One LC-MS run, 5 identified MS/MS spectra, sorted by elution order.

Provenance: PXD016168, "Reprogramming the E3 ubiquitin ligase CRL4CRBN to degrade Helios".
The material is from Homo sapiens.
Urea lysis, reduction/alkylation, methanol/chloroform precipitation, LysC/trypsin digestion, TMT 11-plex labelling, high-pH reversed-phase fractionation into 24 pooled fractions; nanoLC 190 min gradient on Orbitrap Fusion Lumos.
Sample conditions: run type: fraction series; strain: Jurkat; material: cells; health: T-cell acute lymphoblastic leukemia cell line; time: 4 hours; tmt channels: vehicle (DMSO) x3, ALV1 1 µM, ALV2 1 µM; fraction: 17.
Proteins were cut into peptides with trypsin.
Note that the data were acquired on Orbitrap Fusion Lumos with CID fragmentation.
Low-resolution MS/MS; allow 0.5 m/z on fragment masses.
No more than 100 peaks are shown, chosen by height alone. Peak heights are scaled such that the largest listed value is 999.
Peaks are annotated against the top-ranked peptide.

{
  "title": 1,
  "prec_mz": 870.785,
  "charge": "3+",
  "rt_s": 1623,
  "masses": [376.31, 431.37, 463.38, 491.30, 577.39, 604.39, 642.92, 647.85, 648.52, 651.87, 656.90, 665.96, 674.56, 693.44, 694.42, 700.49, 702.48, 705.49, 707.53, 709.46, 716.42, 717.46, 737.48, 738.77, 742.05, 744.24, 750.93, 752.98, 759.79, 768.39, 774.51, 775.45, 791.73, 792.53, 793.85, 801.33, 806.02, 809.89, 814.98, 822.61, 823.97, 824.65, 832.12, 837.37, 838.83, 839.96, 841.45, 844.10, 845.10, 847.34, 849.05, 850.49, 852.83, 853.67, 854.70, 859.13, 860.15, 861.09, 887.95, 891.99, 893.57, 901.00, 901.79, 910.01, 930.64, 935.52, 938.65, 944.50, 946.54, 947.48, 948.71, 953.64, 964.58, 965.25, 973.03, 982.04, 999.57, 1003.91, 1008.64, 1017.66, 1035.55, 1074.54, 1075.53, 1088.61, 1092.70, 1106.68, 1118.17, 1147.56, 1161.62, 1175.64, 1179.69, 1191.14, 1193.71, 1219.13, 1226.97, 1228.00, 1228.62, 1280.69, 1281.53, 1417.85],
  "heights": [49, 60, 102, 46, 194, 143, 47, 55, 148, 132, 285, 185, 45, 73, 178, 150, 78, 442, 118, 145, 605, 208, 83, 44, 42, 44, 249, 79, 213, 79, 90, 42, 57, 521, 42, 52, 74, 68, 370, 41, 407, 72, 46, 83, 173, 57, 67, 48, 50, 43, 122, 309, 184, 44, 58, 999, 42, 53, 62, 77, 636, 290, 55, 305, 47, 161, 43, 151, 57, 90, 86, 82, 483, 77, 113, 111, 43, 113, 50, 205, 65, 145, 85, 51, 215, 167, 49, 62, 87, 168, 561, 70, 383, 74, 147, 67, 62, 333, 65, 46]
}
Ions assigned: 463.38: y2 | 577.39: y3 | 648.52: y4 | 705.49: y5 | 792.53: y6 | 893.57: y7 | 964.58: y8 | 1092.70: y9 | 1179.69: y10 | 1280.69: y11 | 1417.85: y12 | 709.46: y12^2 | 752.98: y13^2 | 832.12: y15^2 | 947.48: y18^2 | 1003.91: y19^2 | 1147.56: y22^2 | 491.30: b3 | 604.39: b4 | 774.51: b6 | 1035.55: b9 | 1106.68: b10 | 1193.71: b11 | 665.96: b12^2 | 716.42: b13^2 | 823.97: b15^2 | 910.01: b17^2 | 953.64: b18^2 | 982.04: b19^2 | 1118.17: b22^2 | 946.54: y8-H2O | 1161.62: y10-H2O | 930.64: b8-H2O | 1088.61: b10-H2O | 1175.64: b11-H2O | 656.90: b12-H2O^2 | 750.93: b14-H2O^2 | 814.98: b15-H2O^2 | 850.49: b16-H2O^2 | 901.00: b17-H2O^2 | 944.50: b18-H2O^2 | 973.03: b19-H2O^2 | 700.49: y12-H2O^2 or b5-NH3 | 707.53: b13-H2O^2 or y20^3 | 1017.66: b9-H2O or b20^2 | 1074.54: b21^2 or y9-H2O | 1281.53: y11+i
Putative peptide: [TMT6plex]-SSSIIGSSSASHTSQATSGANSK[TMT6plex] 99%
Molecular formula: C100[13C]8H182N30[15N]2O42 | Bonds covered: 20 of 22 | Protein's organism: Homo sapiens | Neutral mass: 2609.333 Da

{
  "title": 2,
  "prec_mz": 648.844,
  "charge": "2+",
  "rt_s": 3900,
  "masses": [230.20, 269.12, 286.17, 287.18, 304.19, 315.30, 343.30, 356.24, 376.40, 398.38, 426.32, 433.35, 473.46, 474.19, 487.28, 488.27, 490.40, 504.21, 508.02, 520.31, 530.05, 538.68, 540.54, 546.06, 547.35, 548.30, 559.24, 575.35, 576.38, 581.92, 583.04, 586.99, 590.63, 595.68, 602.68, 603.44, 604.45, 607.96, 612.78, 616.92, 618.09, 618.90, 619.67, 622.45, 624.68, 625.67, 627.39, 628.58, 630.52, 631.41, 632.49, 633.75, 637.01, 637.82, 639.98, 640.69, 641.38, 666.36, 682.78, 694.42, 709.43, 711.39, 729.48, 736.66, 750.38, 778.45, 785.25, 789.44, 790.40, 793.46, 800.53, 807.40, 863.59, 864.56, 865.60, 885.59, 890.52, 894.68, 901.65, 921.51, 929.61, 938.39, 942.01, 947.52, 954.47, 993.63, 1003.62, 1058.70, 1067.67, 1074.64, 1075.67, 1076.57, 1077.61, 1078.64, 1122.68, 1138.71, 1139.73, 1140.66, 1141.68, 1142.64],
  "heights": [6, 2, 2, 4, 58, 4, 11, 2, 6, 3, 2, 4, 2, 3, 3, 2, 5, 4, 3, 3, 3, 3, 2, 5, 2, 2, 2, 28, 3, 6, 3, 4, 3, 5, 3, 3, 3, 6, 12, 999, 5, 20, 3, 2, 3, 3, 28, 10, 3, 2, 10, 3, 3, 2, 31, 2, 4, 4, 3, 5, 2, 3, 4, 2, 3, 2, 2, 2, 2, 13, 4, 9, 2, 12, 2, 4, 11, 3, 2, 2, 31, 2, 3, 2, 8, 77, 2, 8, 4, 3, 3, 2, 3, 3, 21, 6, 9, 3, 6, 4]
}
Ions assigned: 304.19: y2 | 993.63: b7 | 1122.68: b8 | 639.98: p-H2O^2
Putative peptide: [TMT6plex]-LM[Oxidation]GFVAEER 90%
Molecular formula: C54[13C]4H94N13[15N]O17S | Bonds covered: 2 of 8 | Protein's organism: Homo sapiens | Neutral mass: 1295.673 Da

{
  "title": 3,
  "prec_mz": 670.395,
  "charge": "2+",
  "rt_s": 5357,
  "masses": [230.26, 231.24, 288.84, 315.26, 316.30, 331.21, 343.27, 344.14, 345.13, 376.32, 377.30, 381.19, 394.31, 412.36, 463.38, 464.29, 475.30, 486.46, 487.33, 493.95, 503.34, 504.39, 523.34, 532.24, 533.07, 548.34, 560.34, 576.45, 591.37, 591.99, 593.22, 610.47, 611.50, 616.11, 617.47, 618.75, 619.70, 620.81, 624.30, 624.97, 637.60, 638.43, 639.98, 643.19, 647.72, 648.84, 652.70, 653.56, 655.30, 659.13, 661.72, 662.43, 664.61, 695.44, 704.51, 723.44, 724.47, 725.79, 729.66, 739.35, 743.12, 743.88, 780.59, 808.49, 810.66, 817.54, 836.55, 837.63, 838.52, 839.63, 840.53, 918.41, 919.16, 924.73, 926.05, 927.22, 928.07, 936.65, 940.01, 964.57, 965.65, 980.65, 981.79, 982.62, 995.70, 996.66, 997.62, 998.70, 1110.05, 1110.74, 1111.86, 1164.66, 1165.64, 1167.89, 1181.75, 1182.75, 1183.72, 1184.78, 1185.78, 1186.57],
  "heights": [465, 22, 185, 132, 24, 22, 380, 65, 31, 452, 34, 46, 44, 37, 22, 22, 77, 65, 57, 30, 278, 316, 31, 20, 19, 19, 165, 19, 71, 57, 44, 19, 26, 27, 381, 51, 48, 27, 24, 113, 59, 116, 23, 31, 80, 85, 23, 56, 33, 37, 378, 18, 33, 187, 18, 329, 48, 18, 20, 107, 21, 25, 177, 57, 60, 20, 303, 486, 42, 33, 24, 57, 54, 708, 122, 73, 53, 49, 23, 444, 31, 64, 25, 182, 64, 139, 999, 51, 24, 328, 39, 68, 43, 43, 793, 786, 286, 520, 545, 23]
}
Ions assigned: 376.32: y1 | 504.39: y2 | 617.47: y3 | 780.59: y4 | 837.63: y5 | 997.62: y6 | 343.27: b1 | 503.34: b2 | 560.34: b3 | 723.44: b4 | 836.55: b5 | 964.57: b6 | 980.65: y6-NH3 | 315.26: a1 | 475.30: a2 | 695.44: a4 | 808.49: a5 | 661.72: p-H2O^2 | 377.30: y1+i | 724.47: b4+i | 838.52: y5+i | 965.65: b6+i | 981.79: y6-NH3+i | 998.70: y6+i
Putative peptide: [TMT6plex]-LC[Carbamidomethyl]GYLQK[TMT6plex] 99%
Molecular formula: C55[13C]8H104N12[15N]2O15S | Bonds covered: 6 of 6 | Protein's organism: Homo sapiens | Neutral mass: 1338.775 Da

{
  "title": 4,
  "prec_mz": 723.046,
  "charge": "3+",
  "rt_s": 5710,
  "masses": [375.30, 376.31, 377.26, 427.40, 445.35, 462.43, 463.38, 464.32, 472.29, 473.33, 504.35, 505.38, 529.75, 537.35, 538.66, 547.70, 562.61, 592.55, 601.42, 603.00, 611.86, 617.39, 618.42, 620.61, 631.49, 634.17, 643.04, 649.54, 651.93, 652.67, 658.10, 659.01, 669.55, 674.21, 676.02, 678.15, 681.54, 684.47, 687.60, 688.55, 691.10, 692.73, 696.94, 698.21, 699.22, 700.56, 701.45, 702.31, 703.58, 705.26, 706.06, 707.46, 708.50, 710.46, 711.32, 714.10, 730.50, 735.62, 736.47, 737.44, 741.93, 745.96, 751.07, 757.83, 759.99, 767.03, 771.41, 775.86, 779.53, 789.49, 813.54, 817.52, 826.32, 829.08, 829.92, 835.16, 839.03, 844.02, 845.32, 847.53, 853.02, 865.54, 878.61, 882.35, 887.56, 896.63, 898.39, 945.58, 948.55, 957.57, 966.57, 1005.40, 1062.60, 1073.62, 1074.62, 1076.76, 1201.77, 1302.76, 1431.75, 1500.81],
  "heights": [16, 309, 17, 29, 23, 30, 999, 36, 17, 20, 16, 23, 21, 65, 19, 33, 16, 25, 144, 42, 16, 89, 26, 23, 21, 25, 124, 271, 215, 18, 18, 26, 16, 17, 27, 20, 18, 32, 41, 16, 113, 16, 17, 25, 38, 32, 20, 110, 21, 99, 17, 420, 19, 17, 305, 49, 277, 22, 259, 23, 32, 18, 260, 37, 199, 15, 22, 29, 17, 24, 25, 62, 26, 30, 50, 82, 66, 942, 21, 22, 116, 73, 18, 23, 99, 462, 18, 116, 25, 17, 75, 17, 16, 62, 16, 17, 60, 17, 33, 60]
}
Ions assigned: 376.31: y1 | 463.38: y2 | 649.54: y3 | 736.47: y4 | 865.54: y5 | 966.57: y6 | 676.02: y9^2 | 617.39: b3 | 730.50: b4 | 817.52: b5 | 945.58: b6 | 1073.62: b7 | 537.35: b7^2 | 1201.77: b8 | 601.42: b8^2 | 1302.76: b9 | 651.93: b9^2 | 1431.75: b10 | 759.99: b11^2 | 853.02: b12^2 | 896.63: b13^2 | 445.35: y2-H2O | 631.49: y3-H2O | 847.53: y5-H2O | 948.55: y6-H2O | 643.04: b9-H2O^2 | 707.46: b10-H2O^2 | 1500.81: b11-H2O | 751.07: b11-H2O^2 | 844.02: b12-H2O^2 | 887.56: b13-H2O^2 | 789.49: a5 | 377.26: y1+i | 464.32: y2+i | 618.42: b3+i | 737.44: y4+i | 1074.62: b7+i
Putative peptide: [TMT6plex]-C[Carbamidomethyl]NILSQQQTESWSK[TMT6plex] 99%
Molecular formula: C87[13C]8H153N23[15N]2O30S | Bonds covered: 11 of 13 | Protein's organism: Homo sapiens | Neutral mass: 2166.116 Da

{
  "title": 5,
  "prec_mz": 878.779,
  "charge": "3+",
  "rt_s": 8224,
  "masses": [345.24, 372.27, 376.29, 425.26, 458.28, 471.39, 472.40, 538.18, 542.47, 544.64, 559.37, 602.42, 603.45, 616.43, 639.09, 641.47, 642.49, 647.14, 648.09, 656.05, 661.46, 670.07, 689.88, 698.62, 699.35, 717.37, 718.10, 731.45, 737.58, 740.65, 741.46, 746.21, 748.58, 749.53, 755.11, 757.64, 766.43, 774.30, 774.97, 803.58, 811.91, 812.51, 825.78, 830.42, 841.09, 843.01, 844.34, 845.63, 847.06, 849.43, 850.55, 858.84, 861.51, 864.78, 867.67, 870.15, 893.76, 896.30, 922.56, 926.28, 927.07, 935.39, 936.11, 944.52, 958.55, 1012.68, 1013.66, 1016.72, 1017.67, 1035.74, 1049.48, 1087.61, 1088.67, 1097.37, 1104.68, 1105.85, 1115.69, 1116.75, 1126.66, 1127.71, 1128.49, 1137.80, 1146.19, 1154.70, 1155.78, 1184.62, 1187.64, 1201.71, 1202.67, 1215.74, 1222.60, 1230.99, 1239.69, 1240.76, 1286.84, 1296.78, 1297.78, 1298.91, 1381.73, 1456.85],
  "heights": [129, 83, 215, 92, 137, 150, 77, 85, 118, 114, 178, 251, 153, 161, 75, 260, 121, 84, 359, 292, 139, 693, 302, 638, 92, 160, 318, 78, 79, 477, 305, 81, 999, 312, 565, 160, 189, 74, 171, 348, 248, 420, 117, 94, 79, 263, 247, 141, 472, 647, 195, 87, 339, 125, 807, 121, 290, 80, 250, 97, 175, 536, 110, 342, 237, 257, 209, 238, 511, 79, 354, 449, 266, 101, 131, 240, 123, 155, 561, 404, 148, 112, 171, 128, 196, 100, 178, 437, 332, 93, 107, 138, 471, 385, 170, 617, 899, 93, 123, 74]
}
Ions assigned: 425.26: y3 | 538.18: y4 | 748.58: y6 | 849.43: y7 | 1012.68: y8 | 1126.66: y9 | 1239.69: y10 | 1296.78: y11 | 717.37: y12^2 | 774.30: y13^2 | 896.30: y15^2 | 345.24: b1 | 458.28: b2 | 559.37: b3 | 616.43: b4 | 844.34: b6 | 958.55: b7 | 1087.61: b8 | 1201.71: b9 | 670.07: b10^2 | 698.62: b11^2 | 755.11: b12^2 | 811.91: b13^2 | 893.76: b14^2 | 1049.48: b17^2 | 1105.85: b18^2 | 1230.99: b20^2 | 731.45: y6-NH3 | 1184.62: b9-NH3 | 749.53: y6+i | 850.55: y7+i | 1013.66: y8+i | 1088.67: b8+i | 1127.71: y9+i | 1202.67: b9+i | 1240.76: y10+i
Putative peptide: [TMT6plex]-DLTGPMNENHGLNYTPLLYSR 99%
Molecular formula: C113[13C]4H181N30[15N]O36S | Bonds covered: 17 of 20 | Protein's organism: Homo sapiens | Neutral mass: 2633.315 Da